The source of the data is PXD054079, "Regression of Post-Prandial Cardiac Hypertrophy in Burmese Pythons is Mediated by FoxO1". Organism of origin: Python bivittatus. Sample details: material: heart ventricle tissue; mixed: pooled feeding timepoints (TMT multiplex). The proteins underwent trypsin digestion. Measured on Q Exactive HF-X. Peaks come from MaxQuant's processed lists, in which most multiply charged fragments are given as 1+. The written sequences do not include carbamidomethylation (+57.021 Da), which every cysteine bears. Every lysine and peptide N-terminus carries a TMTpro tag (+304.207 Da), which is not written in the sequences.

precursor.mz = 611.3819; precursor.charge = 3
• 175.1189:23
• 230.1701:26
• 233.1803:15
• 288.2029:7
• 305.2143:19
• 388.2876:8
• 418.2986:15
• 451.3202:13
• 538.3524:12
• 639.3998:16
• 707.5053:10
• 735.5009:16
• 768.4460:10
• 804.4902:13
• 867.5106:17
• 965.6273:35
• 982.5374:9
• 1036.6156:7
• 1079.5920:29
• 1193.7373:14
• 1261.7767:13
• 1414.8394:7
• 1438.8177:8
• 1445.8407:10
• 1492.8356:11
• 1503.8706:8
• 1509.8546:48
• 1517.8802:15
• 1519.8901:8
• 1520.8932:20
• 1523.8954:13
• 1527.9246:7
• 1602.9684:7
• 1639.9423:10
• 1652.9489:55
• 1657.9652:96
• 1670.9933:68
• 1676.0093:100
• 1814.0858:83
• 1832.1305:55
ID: LKDVETSK (very strong, 99%)
Molecular formula: C63[13C]21H145N13[15N]6O24 | Theoretical neutral mass: 1831.1236 Da | Mass error: +0.1 ppm | Explained intensity: 23% | Cleavages seen: 7 of 7 | Taxon: Python bivittatus | Observed mass: 1831.124 Da | Order not shown by the fragments: none
Matched peaks:
305.2143: intact tag
418.2986: b1
451.3202: y1
538.3524: y2
639.3998: y3
768.4460: y4
867.5106: y5
965.6273: b3
982.5374: y6
1193.7373: b5
1414.8394: y7
1832.1305: precursor